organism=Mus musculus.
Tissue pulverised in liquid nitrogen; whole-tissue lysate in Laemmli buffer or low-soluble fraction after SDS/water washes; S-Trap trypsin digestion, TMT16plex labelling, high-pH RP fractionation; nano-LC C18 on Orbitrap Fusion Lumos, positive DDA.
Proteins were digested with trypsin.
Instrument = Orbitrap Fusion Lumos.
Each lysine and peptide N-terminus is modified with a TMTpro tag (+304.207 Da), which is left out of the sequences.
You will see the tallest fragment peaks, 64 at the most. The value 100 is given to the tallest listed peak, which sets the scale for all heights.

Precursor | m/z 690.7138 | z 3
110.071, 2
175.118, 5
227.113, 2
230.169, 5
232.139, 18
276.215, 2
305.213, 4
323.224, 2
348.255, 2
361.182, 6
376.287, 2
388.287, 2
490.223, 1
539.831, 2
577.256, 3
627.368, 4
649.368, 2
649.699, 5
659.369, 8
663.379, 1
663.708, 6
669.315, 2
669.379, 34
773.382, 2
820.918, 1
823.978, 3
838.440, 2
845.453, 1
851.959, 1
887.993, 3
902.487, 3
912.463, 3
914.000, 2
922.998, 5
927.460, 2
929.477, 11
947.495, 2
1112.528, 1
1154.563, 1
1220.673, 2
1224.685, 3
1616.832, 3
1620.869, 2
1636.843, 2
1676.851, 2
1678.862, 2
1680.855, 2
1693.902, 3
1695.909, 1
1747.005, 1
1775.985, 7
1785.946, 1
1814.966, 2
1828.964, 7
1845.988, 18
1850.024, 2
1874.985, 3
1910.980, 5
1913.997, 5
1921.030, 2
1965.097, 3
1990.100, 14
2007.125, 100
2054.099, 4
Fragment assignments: 175.118 = y1 | 232.139 = y2 | 361.182 = y3 | 490.223 = y4 | 577.256 = y5 | 929.477 = y8 | 669.379 = prec-CH4SO+++ | 305.213 = tag ion
Candidate: M(ox)KQEPVRSEEGR 99%
Theoretical neutral mass: 2069.1185 Da; Mass error: +0.5 ppm; Intensity explained: 23%; Cleavages seen: 6 of 11; Protein: Rho-related GTP-binding protein RhoC (Rhoc, Q62159); Location: 134-145; Protein's organism: Mus musculus; Residues whose order the peaks leave open: M1-E4, P5-R7